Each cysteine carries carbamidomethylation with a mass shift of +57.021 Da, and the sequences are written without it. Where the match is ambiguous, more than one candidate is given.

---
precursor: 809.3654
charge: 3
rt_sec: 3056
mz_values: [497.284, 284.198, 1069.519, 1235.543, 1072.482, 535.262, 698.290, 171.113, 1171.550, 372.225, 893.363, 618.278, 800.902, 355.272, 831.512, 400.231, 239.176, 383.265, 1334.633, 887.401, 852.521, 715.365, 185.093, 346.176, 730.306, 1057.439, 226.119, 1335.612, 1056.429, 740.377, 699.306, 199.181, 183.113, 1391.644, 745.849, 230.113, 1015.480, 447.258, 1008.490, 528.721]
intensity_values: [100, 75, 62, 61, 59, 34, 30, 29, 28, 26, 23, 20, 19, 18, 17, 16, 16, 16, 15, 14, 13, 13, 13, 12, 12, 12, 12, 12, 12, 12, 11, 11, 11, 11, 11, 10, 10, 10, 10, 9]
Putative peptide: TQDQQEYYVTTPGAEVEDPQK
Est. probability: 0.90
Formula: C104H156N26O41
Calculated mass: 2425.0921 Da
Precursor mass error: -7.3 ppm
Bond coverage: 7 of 20
From protein: Ankyrin-2 (Ank2, Q8C8R3)
Residues: 3708-3728
Species: Mus musculus
Observed mass: 2425.074 Da
Marked peaks: int. PGA 226.119 | b2 230.113 | y3 372.225 | y10²⁺ 535.262 | y6 715.365 | b6 730.306 | b7 893.363 | b8 1056.429 | b8 M+1 1057.439 | y10 1069.519
Probably mixed in: VALVYGQM[Oxidation]NEPPGAR, charge 2, m/z 809.41; its peaks: b2 171.113 | b3 284.198 | b4 383.265 | y4 400.231 | y5 497.284 | y8 887.401 | y10 1072.482 | y11 1235.543

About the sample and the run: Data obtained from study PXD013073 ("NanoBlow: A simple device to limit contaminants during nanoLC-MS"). The sample is from Mus musculus. The sample: material: brain tryptic digest; dose: 100 ng peptide injected. Digested with trypsin. The spectra come from Q Exactive, and fragmentation was by HCD.